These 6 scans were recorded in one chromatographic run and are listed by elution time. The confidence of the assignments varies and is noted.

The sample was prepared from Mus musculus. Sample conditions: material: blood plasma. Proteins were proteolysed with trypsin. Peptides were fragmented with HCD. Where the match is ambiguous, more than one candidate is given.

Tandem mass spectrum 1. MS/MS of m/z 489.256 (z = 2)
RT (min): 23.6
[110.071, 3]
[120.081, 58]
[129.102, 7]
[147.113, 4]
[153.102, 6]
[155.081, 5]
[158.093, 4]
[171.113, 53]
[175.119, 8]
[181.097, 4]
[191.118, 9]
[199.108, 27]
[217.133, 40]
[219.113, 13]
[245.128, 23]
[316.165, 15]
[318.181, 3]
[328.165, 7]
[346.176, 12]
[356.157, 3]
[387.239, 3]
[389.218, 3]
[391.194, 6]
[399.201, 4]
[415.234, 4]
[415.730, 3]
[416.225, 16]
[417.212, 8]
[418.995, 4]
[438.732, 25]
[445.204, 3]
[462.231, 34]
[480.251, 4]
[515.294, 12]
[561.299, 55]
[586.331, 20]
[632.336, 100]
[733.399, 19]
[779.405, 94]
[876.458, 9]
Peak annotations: y1 = 175.12, y3 = 391.19, y4 = 462.23, y5 = 561.30, y6 = 632.34, y7 = 779.41, y8 = 876.46, y8++ = 438.73, b2 = 199.11, b3 = 346.18, b4 = 417.21, y1-NH3 = 158.09, y4-NH3 = 445.20, b2-H2O = 181.10, b3-H2O = 328.17, b4-H2O = 399.20, a2 = 171.11, a3 = 318.18, a4 = 389.22, precursor-H2O++ = 480.25, internal FA-CO = 191.12, internal PF-CO = 217.13, internal FA = 219.11, internal PF = 245.13, internal PFA = 316.17, internal PFAV = 415.23, Imm-F = 120.08
Match: TPFAVAS[Formyl]TR
Reliability: low
Not ruled out: TPFAVAST[Formyl]R [very low]
Localization is not certain.

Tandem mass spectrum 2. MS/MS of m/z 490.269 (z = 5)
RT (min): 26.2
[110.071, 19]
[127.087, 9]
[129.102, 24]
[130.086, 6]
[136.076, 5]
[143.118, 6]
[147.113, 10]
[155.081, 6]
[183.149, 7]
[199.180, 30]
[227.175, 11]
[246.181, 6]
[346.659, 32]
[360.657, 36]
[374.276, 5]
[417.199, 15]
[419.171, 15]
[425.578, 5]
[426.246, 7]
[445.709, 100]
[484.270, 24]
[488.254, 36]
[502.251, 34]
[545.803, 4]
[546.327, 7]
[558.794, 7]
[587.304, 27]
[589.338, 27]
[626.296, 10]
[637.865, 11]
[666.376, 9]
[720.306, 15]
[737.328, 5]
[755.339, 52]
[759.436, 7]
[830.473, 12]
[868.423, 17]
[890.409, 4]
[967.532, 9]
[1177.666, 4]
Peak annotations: y1 = 147.11, y2 = 246.18, y3 = 374.28, y5 = 546.33, y7 = 759.44, y8 = 830.47, y9 = 967.53, y9++ = 484.27, y11 = 1177.67, y11++ = 589.34, y12++ = 637.87, y12+++ = 425.58, y13++ = 666.38, b6 = 720.31, b6++ = 360.66, b7++ = 417.20, b8 = 890.41, b8++ = 445.71, b9++ = 502.25, b10++ = 558.79, b11++ = 587.30, y1-H2O = 129.10, y1-NH3 = 130.09, internal GP-CO = 127.09, internal GP = 155.08, internal IL-CO = 199.18, internal IL = 227.18, Imm-H = 110.07
Match: RAED[Dehydrated]EHLGILGPPIHANVGDKVK
Reliability: low
Not ruled out: RAE[Dehydrated]DEHLGILGPPIHANVGDKVK [very low]; RAEDE[Dehydrated]HLGILGPPIHANVGDKVK [very low]
Localization is not certain.

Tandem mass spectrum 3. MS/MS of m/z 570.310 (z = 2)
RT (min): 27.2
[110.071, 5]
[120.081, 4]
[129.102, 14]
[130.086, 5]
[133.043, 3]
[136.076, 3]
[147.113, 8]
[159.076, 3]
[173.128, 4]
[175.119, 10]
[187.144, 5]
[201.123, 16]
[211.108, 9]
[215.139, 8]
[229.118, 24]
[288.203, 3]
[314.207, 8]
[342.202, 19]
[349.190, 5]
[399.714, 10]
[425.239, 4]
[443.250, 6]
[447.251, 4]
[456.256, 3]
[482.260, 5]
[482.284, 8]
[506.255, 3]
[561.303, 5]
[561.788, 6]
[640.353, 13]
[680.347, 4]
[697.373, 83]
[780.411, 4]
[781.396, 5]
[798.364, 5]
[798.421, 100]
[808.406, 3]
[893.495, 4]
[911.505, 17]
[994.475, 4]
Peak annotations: y1 = 175.12, y2 = 288.20, y4 = 482.28, y6 = 640.35, y7 = 697.37, y7++ = 349.19, y8 = 798.42, y8++ = 399.71, y9 = 911.51, y9++ = 456.26, b2 = 229.12, b3 = 342.20, b4 = 443.25, y7-NH3 = 680.35, y8-H2O = 780.41, y8-NH3 = 781.40, y9-H2O = 893.50, y9-H2O++ = 447.25, b2-H2O = 211.11, b4-H2O = 425.24, b5-H2O = 482.26, a2 = 201.12, a3 = 314.21, precursor-H2O++ = 561.30, internal TG = 159.08, internal LT-CO = 187.14, internal LT = 215.14, Imm-H = 110.07
Match: [Formyl]-TVLTGASGHLR
Reliability: fairly high
Not ruled out: T[Formyl]VLTGASGHLR [very low]
Localization is not certain.
Theoretical neutral mass: 1138.6095 Da
Matched intensity: 86%
Order not shown by the fragments: T1-V2, A6-S7, G8-H9

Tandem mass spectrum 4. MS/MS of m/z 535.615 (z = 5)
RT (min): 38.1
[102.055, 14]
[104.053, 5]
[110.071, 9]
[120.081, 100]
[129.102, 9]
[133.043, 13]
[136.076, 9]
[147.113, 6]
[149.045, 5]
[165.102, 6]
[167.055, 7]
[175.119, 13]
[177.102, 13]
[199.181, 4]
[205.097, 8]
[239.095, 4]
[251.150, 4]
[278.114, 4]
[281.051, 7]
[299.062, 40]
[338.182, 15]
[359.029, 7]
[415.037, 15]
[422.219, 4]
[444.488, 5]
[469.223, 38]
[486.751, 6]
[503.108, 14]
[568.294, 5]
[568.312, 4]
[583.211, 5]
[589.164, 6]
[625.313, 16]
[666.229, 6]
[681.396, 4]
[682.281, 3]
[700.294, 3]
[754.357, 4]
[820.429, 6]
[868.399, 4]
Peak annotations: y1 = 175.12, y2 = 338.18, y3 = 469.22, y4 = 568.29, y5 = 625.31, y6 = 754.36, y7 = 868.40, b2 = 205.10, b11++ = 666.23, a2 = 177.10, Imm-E = 102.06, Imm-M = 104.05, Imm-H = 110.07, Imm-F = 120.08, Imm-C(cam) = 133.04, Imm-Y = 136.08
Match: FGFC[Carbamidomethyl]PM[Oxidation]AAHEEIC[Carbamidomethyl]TTNEGVMYR + a calcium ion in place of two protons (+37.947 Da) (site open)
Reliability: very low

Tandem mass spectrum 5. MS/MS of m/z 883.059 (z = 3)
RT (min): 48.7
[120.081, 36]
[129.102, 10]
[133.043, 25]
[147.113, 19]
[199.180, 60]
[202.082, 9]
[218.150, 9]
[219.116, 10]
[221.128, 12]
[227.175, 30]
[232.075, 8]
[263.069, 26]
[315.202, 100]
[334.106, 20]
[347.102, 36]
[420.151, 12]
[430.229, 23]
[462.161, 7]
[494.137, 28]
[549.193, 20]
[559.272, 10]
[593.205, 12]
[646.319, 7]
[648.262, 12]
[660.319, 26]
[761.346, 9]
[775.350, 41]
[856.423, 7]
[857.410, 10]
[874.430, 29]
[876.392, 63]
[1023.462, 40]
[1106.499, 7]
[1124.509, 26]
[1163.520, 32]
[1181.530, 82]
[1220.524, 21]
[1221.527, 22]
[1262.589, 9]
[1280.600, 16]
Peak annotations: y1 = 147.11, y2 = 218.15, y3 = 315.20, y4 = 430.23, y5 = 559.27, y6 = 660.32, y8 = 876.39, y9 = 1023.46, y10 = 1124.51, y11 = 1181.53, y12 = 1280.60, b2 = 227.18, b5 = 646.32, b7 = 874.43, b10 = 1220.52, y1-H2O = 129.10, y10-H2O = 1106.50, y11-H2O = 1163.52, y12-H2O = 1262.59, b7-H2O = 856.42, b7-NH3 = 857.41, a2 = 199.18, internal SN = 202.08, internal C[Carbamidomethyl]A = 232.08, internal DM[Oxidation] = 263.07, internal ADM[Oxidation] = 334.11, internal C[Carbamidomethyl]AD = 347.10, internal SNW[Dioxidation] = 420.15, internal NW[Dioxidation]E = 462.16, internal C[Carbamidomethyl]ADM[Oxidation] = 494.14, internal SNW[Dioxidation]E = 549.19, Imm-F = 120.08, Imm-C(cam) = 133.04, b10 isotope = 1221.53
Match: LLSNW[Dioxidation]EVC[Carbamidomethyl]ADM[Oxidation]VGTFTDTEDPAK
Reliability: fairly high
Theoretical neutral mass: 2646.1465 Da
Matched intensity: 90%
Order not shown by the fragments: S3-W5, E6-V7, C8-D10, T16-D17

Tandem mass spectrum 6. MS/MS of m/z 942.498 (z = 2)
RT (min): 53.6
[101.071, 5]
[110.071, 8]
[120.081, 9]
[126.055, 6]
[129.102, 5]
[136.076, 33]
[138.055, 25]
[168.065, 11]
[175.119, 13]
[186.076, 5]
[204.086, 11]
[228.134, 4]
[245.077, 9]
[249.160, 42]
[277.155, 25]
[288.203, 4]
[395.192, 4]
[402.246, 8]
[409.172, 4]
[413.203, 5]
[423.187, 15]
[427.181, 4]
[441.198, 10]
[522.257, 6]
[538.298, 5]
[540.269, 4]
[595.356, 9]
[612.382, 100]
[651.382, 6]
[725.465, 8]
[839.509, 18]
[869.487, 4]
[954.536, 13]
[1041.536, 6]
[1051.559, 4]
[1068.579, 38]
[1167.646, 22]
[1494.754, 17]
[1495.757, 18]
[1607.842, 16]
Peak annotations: y1 = 175.12, y2 = 288.20, y3 = 402.25, y5 = 612.38, y6 = 725.47, y7 = 839.51, y8 = 954.54, y9 = 1068.58, y10 = 1167.65, y13 = 1494.75, y14 = 1607.84, b2 = 277.16, y5-NH3 = 595.36, y9-NH3 = 1051.56, a2 = 249.16, internal NI = 228.13, internal D[Dehydrated]ETV = 427.18, internal ID[Dehydrated]ET = 441.20, Imm-Y = 136.08, y13 isotope = 1495.76
Match: LYID[Dehydrated]ETVNDNIPLNLR
Reliability: low
Not ruled out: LYIDET[Dehydrated]VNDNIPLNLR [very low]; LYIDE[Dehydrated]TVNDNIPLNLR [very low]
Localization is not certain.